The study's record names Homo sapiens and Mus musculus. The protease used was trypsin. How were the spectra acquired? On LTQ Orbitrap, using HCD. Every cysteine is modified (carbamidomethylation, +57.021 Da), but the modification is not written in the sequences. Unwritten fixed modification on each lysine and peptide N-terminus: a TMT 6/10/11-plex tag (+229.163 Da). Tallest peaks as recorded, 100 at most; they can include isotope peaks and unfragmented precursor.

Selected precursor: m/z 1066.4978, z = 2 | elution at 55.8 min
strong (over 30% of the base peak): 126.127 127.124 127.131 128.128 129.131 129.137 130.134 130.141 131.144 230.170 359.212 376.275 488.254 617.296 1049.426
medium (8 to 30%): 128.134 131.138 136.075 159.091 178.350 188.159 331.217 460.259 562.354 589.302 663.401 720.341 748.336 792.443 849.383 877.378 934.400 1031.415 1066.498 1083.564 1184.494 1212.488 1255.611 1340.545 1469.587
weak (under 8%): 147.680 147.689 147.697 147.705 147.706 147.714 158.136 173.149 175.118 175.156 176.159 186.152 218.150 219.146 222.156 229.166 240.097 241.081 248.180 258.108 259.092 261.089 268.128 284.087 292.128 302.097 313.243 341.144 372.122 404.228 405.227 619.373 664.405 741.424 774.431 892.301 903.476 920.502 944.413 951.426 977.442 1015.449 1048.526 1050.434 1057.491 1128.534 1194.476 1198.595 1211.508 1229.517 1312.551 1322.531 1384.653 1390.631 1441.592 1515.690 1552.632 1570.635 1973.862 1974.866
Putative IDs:
* EEEMEGDYQETWK	very strong, 99%
Mods: only the fixed ones; Precursor mass error: -0.5 ppm; Bond coverage: 12 of 12; From protein: Elongin-A (ELOA, Q14241); Protein's organism: Homo sapiens; Residues the ladder does not order: none
Peak identities: tag reporter = 130.134 | tag reporter = 129.131 | whole tag = 230.170 | tag reporter = 129.137 | b7 = 1049.426 | tag reporter = 130.141 | b3 = 617.296 | tag reporter = 126.127 | tag reporter = 127.131 | y1 = 376.275 | tag reporter = 131.144 | tag reporter = 128.128 | b2 = 488.254 | b1 = 359.212 | tag reporter = 127.124 | b4 = 748.336 | tag reporter = 128.134 | y2 = 562.354 | b5 = 877.378 | y3 = 663.401 | a3 = 589.302 | a1 = 331.217 | a2 = 460.259 | y6 = 1083.564 | b9 = 1340.545 | y4 = 792.443 | a5 = 849.383 | b8 = 1212.488 | a4 = 720.341 | b6 = 934.400 | immonium Y = 136.075 | b10 = 1469.587 | immonium W = 159.091 | p^2 = 1066.498 | b7-H2O = 1031.415 | a8 = 1184.494 | tag reporter = 131.138 | y8 = 1255.611 | y5 = 920.502 | a9 = 1312.551 | int. EE = 259.092 | y4-H2O = 774.431 | int. YQ = 292.128 | b7 iso1 = 1050.434 | p-H2O^2 = 1057.491 | int. EM = 261.089 | int. QE = 258.108 | b11-H2O = 1552.632 | int. EE-H2O = 241.081 | y9 = 1384.653 | int. QE-H2O = 240.097 | a10 = 1441.592 | int. EGD-H2O = 284.087 | y5-NH3 = 903.476 | y3 iso1 = 664.405 | y10 = 1515.690 | int. EGD = 302.097 | y7 = 1198.595 | b8-H2O = 1194.476 | b9-H2O = 1322.531 | b11 = 1570.635